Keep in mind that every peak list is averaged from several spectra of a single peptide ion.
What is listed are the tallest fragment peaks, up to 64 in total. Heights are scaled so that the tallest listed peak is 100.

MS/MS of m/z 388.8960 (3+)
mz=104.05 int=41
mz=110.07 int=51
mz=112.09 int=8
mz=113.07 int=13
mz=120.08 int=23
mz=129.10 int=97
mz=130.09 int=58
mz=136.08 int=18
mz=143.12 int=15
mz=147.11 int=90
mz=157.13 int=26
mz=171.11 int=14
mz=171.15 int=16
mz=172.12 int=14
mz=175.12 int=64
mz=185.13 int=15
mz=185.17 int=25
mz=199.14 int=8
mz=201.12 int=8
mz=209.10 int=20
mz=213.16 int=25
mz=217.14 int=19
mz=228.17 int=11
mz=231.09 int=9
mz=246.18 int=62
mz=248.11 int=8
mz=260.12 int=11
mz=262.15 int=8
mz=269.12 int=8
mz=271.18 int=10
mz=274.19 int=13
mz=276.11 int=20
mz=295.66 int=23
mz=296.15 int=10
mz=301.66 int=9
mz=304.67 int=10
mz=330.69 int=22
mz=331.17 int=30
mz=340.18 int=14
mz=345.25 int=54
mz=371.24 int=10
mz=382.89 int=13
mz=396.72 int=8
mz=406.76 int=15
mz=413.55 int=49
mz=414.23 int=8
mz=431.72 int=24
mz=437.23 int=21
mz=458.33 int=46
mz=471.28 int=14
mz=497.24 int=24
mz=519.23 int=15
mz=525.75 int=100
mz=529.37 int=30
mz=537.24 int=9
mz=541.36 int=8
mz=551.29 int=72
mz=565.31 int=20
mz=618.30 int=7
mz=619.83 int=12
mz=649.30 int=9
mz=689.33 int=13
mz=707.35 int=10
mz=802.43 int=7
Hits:
- (ac)-NHKDVAIVVK [95%]
- NHK(ac)DVAIVVK [5%]
Formula: C52H89N15O15 | Calculated monoisotopic mass: 1163.6663 Da | Explained intensity: 40% | Bonds covered: 6 of 9 | From protein: Bifunctional purine biosynthesis protein PurH (purH, P15639) | Protein's organism: Escherichia coli
Ion assignments (first sequence):
immonium H: 110.07
y1-18: 129.10
y1-17: 130.09
y1: 147.11
y2-18: 228.17
y2: 246.18
b4-18^2: 260.12
b4^2: 269.12
b2-18: 276.11
y3: 345.25
precursor-18^3: 382.89
y4: 458.33
b4-18: 519.23
y5: 529.37
b4: 537.24
b5-18: 618.30
b6-18: 689.33
b6: 707.35
b7-18: 802.43

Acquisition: The sample derives from Escherichia coli. Fragmentation mode: HCD.